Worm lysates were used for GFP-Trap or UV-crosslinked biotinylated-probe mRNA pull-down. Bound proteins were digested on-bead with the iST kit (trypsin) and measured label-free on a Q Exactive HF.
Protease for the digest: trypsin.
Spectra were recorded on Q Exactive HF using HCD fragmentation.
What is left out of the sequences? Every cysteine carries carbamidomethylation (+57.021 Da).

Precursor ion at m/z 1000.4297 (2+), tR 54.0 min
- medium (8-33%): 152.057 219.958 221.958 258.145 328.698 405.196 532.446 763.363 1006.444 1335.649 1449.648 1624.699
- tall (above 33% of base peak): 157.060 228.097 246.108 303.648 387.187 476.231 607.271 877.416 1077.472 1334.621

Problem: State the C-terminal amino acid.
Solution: Lysine (K)

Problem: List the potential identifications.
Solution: {"SSAMSSDGSLAENGVMAEEK": "near certain"}

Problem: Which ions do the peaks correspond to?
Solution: 157.06 = b2-H2O; 228.10 = b3-H2O; 246.11 = b3; 258.15 = y2-H2O; 387.19 = y3-H2O; 405.20 = y3; 476.23 = y4; 607.27 = y5; 763.36 = y7; 877.42 = y8; 1006.44 = y9; 1077.47 = y10; 1334.62 = y13; 1449.65 = y14

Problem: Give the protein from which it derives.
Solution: Constitutive coactivator of PPAR-gamma-like protein 1 (FAM120A, Q9NZB2, Homo sapiens), residues 1040 to 1059.

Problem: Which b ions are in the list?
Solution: b3.